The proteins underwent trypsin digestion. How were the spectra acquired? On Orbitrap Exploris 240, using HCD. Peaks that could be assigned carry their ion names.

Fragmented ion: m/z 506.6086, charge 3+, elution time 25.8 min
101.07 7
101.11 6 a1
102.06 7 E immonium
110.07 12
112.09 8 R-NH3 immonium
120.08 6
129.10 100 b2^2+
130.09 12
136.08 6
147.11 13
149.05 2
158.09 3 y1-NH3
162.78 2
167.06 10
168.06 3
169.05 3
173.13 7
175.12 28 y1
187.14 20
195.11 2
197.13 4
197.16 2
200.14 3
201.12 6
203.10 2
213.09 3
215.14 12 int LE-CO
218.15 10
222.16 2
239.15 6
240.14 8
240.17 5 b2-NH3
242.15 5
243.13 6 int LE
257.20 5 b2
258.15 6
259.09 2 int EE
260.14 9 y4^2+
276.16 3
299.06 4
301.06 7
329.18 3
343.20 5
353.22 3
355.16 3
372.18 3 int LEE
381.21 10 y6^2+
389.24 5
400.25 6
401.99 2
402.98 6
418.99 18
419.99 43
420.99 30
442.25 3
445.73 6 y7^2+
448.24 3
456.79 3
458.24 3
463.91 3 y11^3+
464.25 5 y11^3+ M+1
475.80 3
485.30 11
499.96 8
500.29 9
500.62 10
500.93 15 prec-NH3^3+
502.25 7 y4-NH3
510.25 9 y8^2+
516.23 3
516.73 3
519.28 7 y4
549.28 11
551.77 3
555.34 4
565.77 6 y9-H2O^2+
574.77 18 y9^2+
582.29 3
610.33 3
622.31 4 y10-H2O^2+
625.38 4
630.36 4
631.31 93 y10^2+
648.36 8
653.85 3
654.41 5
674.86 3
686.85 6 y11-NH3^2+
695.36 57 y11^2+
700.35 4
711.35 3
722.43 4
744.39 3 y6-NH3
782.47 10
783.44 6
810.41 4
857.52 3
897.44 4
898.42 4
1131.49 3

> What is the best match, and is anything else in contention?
{"KKLEEELEGMRR": "secure"}